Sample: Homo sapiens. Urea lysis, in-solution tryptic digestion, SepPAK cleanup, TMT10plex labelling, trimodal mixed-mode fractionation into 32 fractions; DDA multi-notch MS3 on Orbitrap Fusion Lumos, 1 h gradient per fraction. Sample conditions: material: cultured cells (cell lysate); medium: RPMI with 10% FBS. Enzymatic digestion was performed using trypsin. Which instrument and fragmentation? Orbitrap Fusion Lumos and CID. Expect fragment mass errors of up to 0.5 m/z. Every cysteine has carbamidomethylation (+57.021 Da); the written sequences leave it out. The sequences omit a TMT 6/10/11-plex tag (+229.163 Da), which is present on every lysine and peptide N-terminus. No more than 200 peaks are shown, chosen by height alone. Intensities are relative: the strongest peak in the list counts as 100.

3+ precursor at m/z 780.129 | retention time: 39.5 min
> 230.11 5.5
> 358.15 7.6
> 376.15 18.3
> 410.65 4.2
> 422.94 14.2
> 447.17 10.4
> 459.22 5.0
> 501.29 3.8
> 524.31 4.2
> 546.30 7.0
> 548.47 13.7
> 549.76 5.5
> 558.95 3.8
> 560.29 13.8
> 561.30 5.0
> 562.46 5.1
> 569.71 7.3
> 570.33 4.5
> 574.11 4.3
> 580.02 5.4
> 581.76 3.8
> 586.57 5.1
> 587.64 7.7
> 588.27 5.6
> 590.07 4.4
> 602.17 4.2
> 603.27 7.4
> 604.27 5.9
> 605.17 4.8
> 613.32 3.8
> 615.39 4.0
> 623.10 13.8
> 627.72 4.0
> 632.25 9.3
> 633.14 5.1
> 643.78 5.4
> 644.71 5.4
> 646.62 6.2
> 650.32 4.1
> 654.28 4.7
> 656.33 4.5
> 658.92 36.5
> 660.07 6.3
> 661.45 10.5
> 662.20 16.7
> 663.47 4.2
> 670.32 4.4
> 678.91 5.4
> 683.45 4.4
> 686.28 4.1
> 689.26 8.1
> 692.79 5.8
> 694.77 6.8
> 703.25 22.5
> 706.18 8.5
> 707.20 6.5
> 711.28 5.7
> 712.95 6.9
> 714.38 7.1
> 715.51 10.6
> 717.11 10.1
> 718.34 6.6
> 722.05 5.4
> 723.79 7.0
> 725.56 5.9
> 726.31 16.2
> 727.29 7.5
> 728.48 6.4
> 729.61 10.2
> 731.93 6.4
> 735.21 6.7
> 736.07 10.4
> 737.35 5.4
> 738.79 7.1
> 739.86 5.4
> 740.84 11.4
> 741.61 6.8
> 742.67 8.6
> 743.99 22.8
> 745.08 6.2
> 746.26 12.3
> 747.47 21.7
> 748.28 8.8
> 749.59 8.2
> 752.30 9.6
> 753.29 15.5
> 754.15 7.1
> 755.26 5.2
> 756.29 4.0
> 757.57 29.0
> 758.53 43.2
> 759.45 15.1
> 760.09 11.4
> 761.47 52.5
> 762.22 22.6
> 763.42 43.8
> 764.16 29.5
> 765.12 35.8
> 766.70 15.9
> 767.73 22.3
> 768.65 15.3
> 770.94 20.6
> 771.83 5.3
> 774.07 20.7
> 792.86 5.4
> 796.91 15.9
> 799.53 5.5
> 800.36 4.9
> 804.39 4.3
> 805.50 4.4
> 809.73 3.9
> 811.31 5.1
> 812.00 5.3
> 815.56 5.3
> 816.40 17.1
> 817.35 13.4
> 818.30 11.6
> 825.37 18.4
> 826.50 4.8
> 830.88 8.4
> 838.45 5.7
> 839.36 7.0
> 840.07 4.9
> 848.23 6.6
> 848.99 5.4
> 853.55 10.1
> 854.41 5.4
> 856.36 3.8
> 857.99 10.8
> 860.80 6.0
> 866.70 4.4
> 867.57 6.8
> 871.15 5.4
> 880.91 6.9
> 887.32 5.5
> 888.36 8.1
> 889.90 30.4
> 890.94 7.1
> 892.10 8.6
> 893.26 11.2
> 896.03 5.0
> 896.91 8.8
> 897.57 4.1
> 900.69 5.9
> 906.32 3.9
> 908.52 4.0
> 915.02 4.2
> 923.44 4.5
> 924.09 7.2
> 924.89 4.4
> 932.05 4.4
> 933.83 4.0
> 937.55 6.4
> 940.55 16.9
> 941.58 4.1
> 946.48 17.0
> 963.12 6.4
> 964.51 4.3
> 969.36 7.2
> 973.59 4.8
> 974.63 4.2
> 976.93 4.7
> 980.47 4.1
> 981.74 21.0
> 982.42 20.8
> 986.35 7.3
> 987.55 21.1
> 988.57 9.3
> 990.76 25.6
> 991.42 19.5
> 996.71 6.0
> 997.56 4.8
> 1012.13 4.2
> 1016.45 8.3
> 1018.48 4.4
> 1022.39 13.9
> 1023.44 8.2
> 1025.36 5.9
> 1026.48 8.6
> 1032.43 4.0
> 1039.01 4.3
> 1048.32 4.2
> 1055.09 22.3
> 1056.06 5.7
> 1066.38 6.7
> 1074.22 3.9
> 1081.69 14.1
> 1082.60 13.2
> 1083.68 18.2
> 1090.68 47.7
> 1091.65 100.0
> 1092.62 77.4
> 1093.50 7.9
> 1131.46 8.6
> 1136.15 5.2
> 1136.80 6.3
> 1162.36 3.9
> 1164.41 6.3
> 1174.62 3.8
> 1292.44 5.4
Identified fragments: 376.15 is y1 +K; 447.17 is y2 +A; 560.29 is y3 +L; 689.26 is y4 +E; 658.92 is y8^2; 796.91 is y10^2 +FE; 853.55 is y11^2 +I; 896.91 is y12^2 +S; 940.55 is y13^2 +S; 991.42 is y14^2 +T; 459.22 is b2 +QT; 546.30 is b3 +S; 746.26 is b5 +SI; 1022.39 is b7 +FE; 761.47 is b10^2 +AAK; 825.37 is b11^2 +Q; 889.90 is b12^2 +E; 946.48 is b13^2 +L; 561.30 is y3 M+1; 1023.44 is b7 M+1
Likeliest peptide: QTSSIFEAAKQELAK (prob. 99%)
PTMs: only the fixed ones; Formula: C96[13C]12H179N22[15N]3O31; Monoisotopic mass: 2337.3512 Da; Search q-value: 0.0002; Protein match: Patatin-like phospholipase domain-containing protein 6 (PNPLA6, Q8IY17); Species: Homo sapiens; Neutral mass: 2337.365 Da